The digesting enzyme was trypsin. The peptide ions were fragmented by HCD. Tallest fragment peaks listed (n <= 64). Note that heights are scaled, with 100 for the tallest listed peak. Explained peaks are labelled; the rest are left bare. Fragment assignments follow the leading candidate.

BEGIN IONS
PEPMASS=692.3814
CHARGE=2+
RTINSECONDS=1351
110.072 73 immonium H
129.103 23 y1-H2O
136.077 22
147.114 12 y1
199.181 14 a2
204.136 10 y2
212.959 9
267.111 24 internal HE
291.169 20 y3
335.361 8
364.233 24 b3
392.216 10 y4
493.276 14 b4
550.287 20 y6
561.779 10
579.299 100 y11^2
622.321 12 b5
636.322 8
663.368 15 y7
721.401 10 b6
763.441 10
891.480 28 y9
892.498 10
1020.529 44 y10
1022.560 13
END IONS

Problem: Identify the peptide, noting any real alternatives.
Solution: LLHEEVISATSGK [0.99]

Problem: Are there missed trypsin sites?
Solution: No, none.